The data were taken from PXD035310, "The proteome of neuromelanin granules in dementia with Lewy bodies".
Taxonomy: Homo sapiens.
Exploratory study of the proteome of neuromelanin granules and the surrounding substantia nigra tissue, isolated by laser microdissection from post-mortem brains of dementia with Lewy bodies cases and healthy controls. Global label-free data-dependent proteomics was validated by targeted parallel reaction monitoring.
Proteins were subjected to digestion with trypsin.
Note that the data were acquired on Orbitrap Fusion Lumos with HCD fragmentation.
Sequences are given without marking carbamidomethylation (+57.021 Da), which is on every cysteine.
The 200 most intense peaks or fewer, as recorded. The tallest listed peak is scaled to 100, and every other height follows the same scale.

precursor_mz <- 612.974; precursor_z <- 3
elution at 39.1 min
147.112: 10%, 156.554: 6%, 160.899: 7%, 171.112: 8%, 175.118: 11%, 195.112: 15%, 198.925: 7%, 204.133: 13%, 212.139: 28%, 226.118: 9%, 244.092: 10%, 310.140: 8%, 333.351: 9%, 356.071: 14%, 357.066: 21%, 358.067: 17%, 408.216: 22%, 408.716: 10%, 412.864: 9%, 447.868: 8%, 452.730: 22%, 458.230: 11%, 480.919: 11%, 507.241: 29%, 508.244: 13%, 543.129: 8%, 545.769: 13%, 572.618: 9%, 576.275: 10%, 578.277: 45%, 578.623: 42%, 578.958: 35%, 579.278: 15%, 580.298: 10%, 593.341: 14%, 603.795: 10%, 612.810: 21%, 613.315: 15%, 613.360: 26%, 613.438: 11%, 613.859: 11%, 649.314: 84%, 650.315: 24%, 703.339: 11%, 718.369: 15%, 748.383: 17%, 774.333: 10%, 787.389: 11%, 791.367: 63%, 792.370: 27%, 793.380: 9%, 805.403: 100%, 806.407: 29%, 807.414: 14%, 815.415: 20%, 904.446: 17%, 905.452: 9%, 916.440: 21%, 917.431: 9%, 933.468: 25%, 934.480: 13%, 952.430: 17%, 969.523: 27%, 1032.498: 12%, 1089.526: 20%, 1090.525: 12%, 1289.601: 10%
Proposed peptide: NKGEFTNLQGVAASTN(deam)GK [0.95]
PTMs: deamidation on N16; Monoisotopic mass: 1835.9014 Da; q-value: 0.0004; Species: Homo sapiens; Neutral mass: 1835.900 Da; Order not fixed by the main ion series: N1-F5, T6-N7, S14-N16
Peak annotations:
* 147.112 = y1
* 171.112 = int. VA
* 204.133 = y2
* 226.118 = b2-NH3
* 452.730 = b8²⁺
* 458.230 = y10-H2O²⁺
* 507.241 = y5
* 508.244 = y5 M+1
* 576.275 = b5
* 578.277 = y6
* 579.278 = y6 M+1
* 649.314 = y7
* 650.315 = y7 M+1
* 748.383 = y8
* 774.333 = b7-NH3
* 787.389 = y9-H2O
* 791.367 = b7
* 792.370 = b7 M+1
* 793.380 = b7 M+2
* 805.403 = y9
* 806.407 = y9 M+1
* 807.414 = y9 M+2
* 904.446 = b8
* 905.452 = b8 M+1
* 916.440 = y10-NH3
* 933.468 = y10
* 1032.498 = b9
* 1089.526 = b10
* 1090.525 = b10 M+1